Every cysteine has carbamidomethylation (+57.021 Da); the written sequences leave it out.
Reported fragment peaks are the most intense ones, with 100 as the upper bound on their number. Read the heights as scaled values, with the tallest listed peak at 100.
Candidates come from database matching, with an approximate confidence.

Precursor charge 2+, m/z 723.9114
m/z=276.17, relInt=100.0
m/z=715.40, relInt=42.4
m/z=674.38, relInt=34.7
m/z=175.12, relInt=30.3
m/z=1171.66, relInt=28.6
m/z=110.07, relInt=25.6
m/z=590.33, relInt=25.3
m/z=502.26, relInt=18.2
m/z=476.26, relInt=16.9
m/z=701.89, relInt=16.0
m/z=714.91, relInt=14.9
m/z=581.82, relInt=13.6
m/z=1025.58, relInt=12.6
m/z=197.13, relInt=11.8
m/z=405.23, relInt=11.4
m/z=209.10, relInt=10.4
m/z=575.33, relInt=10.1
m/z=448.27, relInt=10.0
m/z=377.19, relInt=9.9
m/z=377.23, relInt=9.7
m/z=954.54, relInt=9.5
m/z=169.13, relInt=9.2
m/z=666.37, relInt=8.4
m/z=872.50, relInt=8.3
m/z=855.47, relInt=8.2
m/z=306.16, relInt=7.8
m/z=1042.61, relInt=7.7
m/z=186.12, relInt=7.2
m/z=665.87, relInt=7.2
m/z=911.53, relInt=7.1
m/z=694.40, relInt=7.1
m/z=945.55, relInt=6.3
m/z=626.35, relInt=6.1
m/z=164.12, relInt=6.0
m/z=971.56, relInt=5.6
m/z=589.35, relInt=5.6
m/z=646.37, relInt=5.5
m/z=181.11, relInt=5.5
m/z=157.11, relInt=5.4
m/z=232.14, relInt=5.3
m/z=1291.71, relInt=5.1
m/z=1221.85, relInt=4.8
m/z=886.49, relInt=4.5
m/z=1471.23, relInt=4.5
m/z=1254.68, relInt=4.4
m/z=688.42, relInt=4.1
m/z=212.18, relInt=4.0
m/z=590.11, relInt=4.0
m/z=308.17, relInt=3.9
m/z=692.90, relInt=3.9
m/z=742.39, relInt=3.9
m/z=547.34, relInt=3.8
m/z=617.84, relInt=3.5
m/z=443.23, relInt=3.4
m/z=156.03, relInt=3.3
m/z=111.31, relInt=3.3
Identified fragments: 110.07 [immonium H], 157.11 [y1-H2O], 169.13 [a2], 175.12 [y1], 181.11 [internal AH-CO], 197.13 [b2], 209.10 [internal AH], 276.17 [y2], 306.16 [internal PAH], 308.17 [internal HAV], 377.19 [internal PAHA], 377.23 [a4], 405.23 [b4], 448.27 [a5], 476.26 [b5], 502.26 [y4], 547.34 [a6], 575.33 [b6], 581.82 [y10-NH3^2+], 589.35 [internal PAHAVI], 590.33 [y10^2+], 665.87 [y12-NH3^2+], 666.37 [y12-NH3^2+ M+1], 674.38 [y12^2+], 714.91 [prec-H2O^2+], 715.40 [prec-NH3^2+], 742.39 [y6-NH3], 855.47 [y7-NH3], 872.50 [y7], 945.55 [b9], 954.54 [y8-NH3], 971.56 [y8], 1025.58 [b10-NH3], 1042.61 [b10], 1171.66 [b11], 1254.68 [b12-H2O]
Proposed peptide: VPAHAVITRPETR - very strong, 99%
Elemental formula: C63H107N21O18; Share of listed intensity explained: 83%; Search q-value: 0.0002; Precursor neutral mass: 1445.808 Da; Residues the ladder does not order: I7-R9

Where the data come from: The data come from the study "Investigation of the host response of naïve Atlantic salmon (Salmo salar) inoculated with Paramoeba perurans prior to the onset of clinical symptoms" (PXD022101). The sample was sourced from Salmo salar. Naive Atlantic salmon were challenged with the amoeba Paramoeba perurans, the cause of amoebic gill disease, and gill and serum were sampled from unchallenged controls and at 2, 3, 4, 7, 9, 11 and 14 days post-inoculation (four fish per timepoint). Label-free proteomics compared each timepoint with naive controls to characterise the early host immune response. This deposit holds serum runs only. Conditions of this sample: material: blood serum. The sample was digested using trypsin. Peptides were fragmented with HCD and the spectra were recorded on Q Exactive.